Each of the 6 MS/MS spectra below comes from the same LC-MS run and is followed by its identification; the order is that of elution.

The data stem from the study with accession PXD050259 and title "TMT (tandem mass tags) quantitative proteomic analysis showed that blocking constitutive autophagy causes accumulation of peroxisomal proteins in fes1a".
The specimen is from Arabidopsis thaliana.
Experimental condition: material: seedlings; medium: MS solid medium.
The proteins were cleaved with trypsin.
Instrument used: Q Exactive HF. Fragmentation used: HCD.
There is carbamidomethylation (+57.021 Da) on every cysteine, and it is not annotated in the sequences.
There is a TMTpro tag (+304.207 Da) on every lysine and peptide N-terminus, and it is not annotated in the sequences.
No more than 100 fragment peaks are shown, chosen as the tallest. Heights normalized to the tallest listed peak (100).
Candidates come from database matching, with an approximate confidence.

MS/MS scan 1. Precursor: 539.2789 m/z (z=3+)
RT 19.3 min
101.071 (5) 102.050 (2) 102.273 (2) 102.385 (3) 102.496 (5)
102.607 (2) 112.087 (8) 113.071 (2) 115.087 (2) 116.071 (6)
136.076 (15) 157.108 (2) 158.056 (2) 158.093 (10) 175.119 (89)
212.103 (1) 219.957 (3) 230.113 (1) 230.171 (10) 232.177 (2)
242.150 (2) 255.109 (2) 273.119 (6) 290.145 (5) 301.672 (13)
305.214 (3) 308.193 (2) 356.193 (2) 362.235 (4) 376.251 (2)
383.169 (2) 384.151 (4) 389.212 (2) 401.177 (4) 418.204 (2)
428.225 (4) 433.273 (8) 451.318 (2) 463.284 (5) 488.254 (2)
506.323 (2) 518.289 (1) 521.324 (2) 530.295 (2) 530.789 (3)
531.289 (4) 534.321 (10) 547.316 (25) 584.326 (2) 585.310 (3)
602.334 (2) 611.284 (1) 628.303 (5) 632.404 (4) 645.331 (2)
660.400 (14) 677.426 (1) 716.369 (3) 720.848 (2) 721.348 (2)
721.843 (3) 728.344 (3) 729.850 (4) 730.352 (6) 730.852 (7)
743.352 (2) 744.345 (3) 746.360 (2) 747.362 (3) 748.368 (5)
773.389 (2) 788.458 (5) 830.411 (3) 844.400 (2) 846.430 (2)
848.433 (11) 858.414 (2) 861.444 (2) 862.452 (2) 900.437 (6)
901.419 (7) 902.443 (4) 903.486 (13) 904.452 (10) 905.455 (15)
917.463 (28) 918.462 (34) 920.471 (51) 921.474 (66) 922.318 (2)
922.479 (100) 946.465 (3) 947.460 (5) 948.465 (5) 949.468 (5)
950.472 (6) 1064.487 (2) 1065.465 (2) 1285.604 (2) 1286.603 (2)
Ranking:
1. ASAYGGSDGRVDR with an M+1 precursor: 0.99
Explained intensity: 26%; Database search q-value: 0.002; Neutral mass: 1614.815 Da (M+1 peak)
Fragment annotation: y1 (175.119), immonium Y (136.076), y5++ (301.672), y1-NH3 (158.093), b3 (534.321), immonium R-NH3 (112.087), y9-NH3 (901.419), y2-NH3 (273.119), b2 (463.284), y2 (290.145), internal DGRV (428.225), b12++ iso2 (721.843), intact tag (305.214), y5-NH3 (585.310), b1 (376.251), b12++ iso1 (721.348), b12++ (720.848), y1-H2O (157.108), a3 (506.323), y5 (602.334), y5-H2O (584.326), y3 (389.212), y12-H2O++ (611.284)

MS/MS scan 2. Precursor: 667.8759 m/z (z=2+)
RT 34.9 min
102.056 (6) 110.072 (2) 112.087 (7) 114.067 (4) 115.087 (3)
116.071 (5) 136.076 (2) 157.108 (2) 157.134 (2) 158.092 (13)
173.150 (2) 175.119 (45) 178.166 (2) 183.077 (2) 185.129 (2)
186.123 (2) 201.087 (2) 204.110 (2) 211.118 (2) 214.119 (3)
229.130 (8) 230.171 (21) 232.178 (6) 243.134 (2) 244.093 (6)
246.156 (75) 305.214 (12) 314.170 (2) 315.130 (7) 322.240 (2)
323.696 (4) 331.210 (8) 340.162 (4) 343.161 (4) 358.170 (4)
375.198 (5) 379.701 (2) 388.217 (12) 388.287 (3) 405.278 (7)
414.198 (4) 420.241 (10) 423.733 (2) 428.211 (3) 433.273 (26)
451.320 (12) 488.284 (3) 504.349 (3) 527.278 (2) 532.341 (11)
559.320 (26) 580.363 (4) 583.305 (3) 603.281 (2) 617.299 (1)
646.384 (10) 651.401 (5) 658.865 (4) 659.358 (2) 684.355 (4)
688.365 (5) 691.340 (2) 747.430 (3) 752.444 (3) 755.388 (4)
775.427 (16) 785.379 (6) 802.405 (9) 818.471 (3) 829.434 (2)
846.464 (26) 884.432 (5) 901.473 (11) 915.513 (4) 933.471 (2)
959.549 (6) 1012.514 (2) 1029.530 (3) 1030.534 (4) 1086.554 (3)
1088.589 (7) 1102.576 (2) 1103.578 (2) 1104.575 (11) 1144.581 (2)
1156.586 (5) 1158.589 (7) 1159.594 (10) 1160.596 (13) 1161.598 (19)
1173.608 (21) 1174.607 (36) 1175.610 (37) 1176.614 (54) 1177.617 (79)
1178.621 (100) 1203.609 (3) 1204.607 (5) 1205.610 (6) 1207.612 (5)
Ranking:
1. QVNEAIEAR with an M+1 precursor: 0.99
Explained intensity: 39%; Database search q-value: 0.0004; Neutral mass: 1333.737 Da (M+1 peak)
Fragment annotation: y2 (246.156), y1 (175.119), y5 (559.320), b5 (846.464), b1 (433.273), b4 (775.427), y1-NH3 (158.092), intact tag (305.214), y8 (901.473), b2 (532.341), b3 (646.384), y7 (802.405), y2-NH3 (229.130), internal NEA (315.130), immonium R-NH3 (112.087), a1 (405.278), b7 (1088.589), b6 (959.549), y7-NH3 (785.379), immonium E (102.056), y3 (375.198), y6 (688.365), internal VNE (343.161), internal VNEA (414.198), y3-NH3 (358.170), prec-NH3++ (658.865), y4 (488.284), a2 (504.349), a4 (747.430), a5 (818.471), internal NEAI (428.211), internal EAI (314.170), y1-H2O (157.108), b5-NH3 (829.434)

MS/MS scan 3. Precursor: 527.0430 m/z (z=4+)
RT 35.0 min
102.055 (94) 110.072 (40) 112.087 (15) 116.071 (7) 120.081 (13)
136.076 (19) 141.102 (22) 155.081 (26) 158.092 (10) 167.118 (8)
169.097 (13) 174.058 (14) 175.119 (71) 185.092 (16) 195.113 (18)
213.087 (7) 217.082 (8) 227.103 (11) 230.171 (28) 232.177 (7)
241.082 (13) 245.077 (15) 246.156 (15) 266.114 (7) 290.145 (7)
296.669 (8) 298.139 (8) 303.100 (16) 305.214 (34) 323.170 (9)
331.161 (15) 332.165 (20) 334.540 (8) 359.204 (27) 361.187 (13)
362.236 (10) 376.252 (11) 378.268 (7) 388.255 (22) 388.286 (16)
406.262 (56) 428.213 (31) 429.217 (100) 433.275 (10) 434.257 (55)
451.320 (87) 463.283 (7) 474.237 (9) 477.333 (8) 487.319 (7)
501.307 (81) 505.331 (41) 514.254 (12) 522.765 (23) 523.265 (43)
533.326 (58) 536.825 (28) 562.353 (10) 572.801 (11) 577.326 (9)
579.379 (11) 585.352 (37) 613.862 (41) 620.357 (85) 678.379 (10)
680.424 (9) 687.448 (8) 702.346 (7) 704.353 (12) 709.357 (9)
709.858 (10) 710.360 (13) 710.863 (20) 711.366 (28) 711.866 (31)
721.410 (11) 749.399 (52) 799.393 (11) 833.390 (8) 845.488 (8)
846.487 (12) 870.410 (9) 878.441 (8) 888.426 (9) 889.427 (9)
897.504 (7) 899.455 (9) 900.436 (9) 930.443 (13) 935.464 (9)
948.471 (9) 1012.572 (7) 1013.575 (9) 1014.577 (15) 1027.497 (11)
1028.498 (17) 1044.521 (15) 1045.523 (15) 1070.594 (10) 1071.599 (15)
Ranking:
1. TVDEEGPAPEAPRK with an M+1 precursor: 0.99
Explained intensity: 37%; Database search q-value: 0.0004; Source protein: ABC transporter F family member 4 (ABCF4, Q9M1H3); Taxon: Arabidopsis thaliana; Neutral mass: 2104.143 Da (M+1 peak)
Fragment annotation: immonium E (102.055), y1 (451.320), b3 (620.357), y6++ (501.307), b1 (406.262), b4 (749.399), y9++ (613.862), b2 (505.331), y8++ (585.352), intact tag (305.214), y7++ (536.825), y4++ (388.255), immonium R-NH3 (112.087), a4 (721.410), y10++ (678.379), internal GPAP (323.170), b6 (935.464), y3-NH3 (687.448), internal APE (298.139), a2 (477.333), b5 (878.441), y6+++ (334.540), a1 (378.268), b2-H2O (487.319)

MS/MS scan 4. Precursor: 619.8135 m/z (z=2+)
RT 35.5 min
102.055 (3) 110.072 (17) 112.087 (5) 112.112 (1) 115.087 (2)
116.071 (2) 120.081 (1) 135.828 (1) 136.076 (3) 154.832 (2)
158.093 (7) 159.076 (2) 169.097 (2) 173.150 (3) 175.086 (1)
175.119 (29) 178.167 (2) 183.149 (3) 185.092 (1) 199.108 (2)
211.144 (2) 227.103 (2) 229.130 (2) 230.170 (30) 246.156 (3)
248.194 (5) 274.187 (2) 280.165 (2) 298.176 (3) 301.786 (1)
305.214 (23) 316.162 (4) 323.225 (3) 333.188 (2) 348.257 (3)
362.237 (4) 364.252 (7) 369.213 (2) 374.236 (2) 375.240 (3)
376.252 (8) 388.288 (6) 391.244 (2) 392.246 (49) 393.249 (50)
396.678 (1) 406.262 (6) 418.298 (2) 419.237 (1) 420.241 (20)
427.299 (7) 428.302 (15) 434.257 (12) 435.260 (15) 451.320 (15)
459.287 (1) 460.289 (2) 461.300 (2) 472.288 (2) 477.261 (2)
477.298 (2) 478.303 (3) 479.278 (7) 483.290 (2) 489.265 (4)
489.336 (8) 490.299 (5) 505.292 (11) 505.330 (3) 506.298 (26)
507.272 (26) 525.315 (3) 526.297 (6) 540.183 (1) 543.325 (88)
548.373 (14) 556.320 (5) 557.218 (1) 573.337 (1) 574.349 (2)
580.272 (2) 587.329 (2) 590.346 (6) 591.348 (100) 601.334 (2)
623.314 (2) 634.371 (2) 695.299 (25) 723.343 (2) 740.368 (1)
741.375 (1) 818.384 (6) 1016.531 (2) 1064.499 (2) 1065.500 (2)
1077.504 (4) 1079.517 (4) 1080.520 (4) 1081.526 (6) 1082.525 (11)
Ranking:
1. DCDPLSAR with an M+1 precursor: 0.99
Explained intensity: 34%; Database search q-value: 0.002; Neutral mass: 1237.612 Da (M+1 peak)
Fragment annotation: y5 (543.325), a1 (392.246), y1 (175.119), b3 (695.299), intact tag (305.214), b1 (420.241), y1-NH3 (158.093), y7 (818.384), y5-NH3 (526.297), immonium R-NH3 (112.087), y3-NH3 (316.162), y5-H2O (525.315), internal PLS (298.176), y2 (246.156), internal PLSA (369.213), y2-NH3 (229.130), y3 (333.188), internal PLS-H2O (280.165), b2 (580.272)

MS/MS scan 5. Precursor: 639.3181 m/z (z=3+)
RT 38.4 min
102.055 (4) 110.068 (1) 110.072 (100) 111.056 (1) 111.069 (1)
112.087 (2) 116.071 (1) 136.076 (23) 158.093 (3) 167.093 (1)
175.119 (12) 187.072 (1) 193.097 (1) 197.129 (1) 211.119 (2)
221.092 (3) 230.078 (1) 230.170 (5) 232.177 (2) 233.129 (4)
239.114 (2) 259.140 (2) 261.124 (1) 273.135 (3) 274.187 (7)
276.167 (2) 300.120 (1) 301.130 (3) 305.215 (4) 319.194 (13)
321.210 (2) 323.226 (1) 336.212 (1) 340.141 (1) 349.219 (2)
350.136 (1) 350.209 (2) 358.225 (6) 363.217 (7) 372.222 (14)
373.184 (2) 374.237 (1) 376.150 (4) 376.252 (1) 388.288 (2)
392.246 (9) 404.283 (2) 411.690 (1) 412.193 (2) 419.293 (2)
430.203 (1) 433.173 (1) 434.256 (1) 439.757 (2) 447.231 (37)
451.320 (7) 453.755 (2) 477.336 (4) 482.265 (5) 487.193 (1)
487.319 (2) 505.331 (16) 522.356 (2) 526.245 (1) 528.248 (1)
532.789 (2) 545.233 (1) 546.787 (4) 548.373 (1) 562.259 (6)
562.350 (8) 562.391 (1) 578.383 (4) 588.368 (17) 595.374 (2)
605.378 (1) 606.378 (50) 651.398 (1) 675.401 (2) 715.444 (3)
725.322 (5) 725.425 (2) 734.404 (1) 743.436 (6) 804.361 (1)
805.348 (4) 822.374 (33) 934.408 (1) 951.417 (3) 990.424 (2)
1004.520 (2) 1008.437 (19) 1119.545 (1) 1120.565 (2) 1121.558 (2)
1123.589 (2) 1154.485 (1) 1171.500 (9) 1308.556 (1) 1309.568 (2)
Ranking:
1. SLTHYGEPYDGNTR with an M+2 precursor: 0.99
Explained intensity: 81%; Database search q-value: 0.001; Neutral mass: 1914.932 Da (M+2 peak)
Fragment annotation: immonium H (110.072), b3 (606.378), y4 (447.231), y7 (822.374), immonium Y (136.076), y9 (1008.437), b3-H2O (588.368), b2 (505.331), b4++ (372.222), y1 (175.119), b1 (392.246), y10 (1171.500), b4-H2O++ (363.217), b4 (743.436), y5 (562.259), y6 (725.322), b6++ (482.265), a3 (578.383), internal PY-CO (233.129), b7++ (546.787), immonium E (102.055), a2 (477.336), intact tag (305.215), internal PYD (376.150), y7-NH3 (805.348), y1-NH3 (158.093), internal HY-CO (273.135), internal YG (221.092), a4 (715.444), internal HY (301.130), y8 (951.417), b5++ (453.755), y2 (276.167), immonium R-NH3 (112.087), internal TH (239.114), y2-NH3 (259.140), internal TH-CO (211.119), y11 iso1 (1309.568), y3-NH3 (373.184), b2-H2O (487.319), y9-H2O (990.424), b4-H2O (725.425), y7++ iso1 (412.193), y5-NH3 (545.233), y7++ (411.690), internal GE (187.072), internal HYGE (487.193), internal PY (261.124), y11 (1308.556), internal YG-CO (193.097), y4-NH3 (430.203), y7-H2O (804.361), internal YGE (350.136), y10-NH3 (1154.485), internal PYDG (433.173)

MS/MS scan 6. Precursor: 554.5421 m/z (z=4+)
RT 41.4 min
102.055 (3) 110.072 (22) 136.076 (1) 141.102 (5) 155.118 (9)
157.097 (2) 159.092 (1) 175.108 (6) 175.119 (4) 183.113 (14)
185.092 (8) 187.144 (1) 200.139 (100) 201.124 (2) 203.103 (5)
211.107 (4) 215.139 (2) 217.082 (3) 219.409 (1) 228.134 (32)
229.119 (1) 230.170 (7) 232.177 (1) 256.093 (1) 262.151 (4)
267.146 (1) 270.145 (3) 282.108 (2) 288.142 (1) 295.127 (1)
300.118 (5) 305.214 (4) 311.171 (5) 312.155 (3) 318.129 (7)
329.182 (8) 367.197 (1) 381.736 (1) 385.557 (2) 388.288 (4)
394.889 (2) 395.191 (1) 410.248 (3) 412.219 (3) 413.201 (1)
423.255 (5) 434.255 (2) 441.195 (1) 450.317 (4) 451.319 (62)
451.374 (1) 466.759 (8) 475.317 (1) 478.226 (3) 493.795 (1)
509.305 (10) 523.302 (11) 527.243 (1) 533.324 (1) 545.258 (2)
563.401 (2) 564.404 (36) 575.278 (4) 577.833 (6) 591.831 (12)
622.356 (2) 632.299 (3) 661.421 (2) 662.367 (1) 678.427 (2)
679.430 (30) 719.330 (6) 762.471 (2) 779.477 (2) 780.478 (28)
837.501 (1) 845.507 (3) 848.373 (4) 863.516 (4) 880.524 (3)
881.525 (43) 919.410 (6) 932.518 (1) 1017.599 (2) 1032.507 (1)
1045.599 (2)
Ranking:
1. DRLENIHIAESGPSESR with an M+1 precursor: 0.98
Explained intensity: 16%; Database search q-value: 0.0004; Neutral mass: 2214.139 Da (M+1 peak)
Fragment annotation: immonium H (110.072), b7++ (591.831), b6++ (523.302), b5++ (466.759), y9 (919.410), y7 (719.330), y2 (262.151), intact tag (305.214), y8 (848.373), y1 (175.119), y5 (575.278), immonium E (102.055), y6 (632.299), y4 (478.226), b7+++ (394.889), b6 (1045.599), a6 (1017.599), y5++ (288.142), b5 (932.518)